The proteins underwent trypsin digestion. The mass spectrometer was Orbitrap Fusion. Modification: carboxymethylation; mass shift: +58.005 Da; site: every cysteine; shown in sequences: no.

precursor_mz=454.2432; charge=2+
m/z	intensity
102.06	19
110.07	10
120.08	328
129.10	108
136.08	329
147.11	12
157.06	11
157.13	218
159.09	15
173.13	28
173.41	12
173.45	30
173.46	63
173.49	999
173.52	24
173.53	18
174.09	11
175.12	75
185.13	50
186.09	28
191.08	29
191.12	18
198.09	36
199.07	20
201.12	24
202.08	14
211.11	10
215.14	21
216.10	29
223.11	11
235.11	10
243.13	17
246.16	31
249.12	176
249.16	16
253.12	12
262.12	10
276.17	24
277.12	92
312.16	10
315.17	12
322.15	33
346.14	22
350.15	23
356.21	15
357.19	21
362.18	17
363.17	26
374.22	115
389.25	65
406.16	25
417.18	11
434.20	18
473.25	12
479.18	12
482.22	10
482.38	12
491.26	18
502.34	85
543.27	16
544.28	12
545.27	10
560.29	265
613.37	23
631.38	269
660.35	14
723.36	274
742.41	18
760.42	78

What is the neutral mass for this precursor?
Result 906.472 Da; calc: (m/z − 1.00728) × 2.

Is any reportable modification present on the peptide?
Nope.

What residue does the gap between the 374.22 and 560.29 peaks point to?
The separation is 186.07, consistent with tryptophan (W) at residue mass 186.08.

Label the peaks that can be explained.
175.12 -> y1; 246.16 -> y2; 374.22 -> y3; 560.29 -> y4; 723.36 -> y5; 362.18 -> y5^2; 185.13 -> b2; 357.19 -> y3-NH3; 543.27 -> y4-NH3; 157.13 -> a2; 136.08 -> imm Y; 159.09 -> imm W

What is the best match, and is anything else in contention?
#1 ALYWQAR [fairly confident, 95%]

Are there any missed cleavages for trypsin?
There are none.